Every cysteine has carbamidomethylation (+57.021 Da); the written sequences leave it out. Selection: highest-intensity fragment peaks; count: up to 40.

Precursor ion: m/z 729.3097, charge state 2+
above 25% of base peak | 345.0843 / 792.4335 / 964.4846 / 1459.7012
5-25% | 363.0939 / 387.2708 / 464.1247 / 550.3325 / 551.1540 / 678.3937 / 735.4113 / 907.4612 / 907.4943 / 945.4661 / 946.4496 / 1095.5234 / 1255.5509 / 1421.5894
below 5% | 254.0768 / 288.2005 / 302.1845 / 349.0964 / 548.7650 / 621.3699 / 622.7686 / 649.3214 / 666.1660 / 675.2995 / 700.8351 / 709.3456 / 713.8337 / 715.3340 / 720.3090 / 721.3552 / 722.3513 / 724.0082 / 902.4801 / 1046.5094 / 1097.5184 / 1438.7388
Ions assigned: 288.2005: y2+ +LR; 387.2708: y3+ +V; 550.3325: y4+ +Y; 621.3699: y5+ +A; 678.3937: y6+ +G; 735.4113: y7+ +G; 792.4335: y8+ +G; 907.4612: y9+ +D; 964.4846: y10+ +G; 1095.5234: y11+ +M; 1255.5509: y12+ +C; 363.0939: b3+ +DSC; 551.1540: b5+ +MG; 345.0843: b3-H2O+; 720.3090: parent-H2O++; 349.0964: int. CMG; 464.1247: int. CMGD
Putative IDs:
1. DSCMGDGGGAYVLR (high, 99%)
PTMs: only the fixed ones; Calculated monoisotopic mass: 1456.6075 Da; Error: -1.8 ppm; Share of listed intensity explained: 77%; Precursor neutral mass: 1456.605 Da; Residues the ladder does not order: D1-S2, L13-R14

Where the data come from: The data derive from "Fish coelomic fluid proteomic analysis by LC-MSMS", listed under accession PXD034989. The protease used was trypsin. Spectrometer: timsTOF Pro.